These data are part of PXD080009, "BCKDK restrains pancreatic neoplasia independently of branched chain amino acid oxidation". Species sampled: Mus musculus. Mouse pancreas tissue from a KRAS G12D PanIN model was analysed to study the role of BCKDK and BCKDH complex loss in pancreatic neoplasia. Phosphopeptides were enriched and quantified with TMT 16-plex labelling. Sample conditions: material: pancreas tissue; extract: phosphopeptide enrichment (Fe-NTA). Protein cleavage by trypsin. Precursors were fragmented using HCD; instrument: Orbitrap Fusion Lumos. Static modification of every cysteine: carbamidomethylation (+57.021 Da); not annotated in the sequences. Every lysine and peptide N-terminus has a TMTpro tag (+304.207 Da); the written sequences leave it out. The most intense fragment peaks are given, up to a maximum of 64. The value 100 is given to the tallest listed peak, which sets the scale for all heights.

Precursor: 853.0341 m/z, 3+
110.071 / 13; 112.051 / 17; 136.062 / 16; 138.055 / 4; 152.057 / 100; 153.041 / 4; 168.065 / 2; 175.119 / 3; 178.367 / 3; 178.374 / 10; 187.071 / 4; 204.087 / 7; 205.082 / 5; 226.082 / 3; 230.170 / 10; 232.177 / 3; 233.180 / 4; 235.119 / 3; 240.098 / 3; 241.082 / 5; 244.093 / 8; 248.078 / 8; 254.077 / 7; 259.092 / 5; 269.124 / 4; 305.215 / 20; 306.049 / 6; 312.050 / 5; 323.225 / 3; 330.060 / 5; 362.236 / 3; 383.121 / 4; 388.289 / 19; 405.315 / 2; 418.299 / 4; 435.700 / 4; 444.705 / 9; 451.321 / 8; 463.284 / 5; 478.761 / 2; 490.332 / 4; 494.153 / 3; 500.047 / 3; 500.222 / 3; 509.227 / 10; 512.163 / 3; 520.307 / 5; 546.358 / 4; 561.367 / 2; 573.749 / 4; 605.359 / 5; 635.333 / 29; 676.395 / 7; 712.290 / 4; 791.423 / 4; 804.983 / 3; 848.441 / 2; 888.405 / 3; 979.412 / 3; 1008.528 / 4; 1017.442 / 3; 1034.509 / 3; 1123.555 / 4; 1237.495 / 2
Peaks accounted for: y2 +DA = 205.082; y8 = 1008.528; y9 +D = 1123.555; b1 +G = 362.236; b2 +T = 463.284; b3 +G = 520.307; b4 +D = 635.333; y2-18 = 187.071; b7-98 = 979.412; b9-98 = 1237.495; intact tag = 305.215
Peptide call: GTGDCS[Phospho]DEEVDGKADGADA, 0.90
PTMs: phosphorylation on S6
Elemental formula: C86[13C]14H160N23[15N]4O46PS
Error: -0.6 ppm
Explained intensity: 18%
Protein's organism: Mus musculus
Specificity: one end was not made by the enzyme
Order not shown by the fragments: C5-V10, G12-A17, D18-A19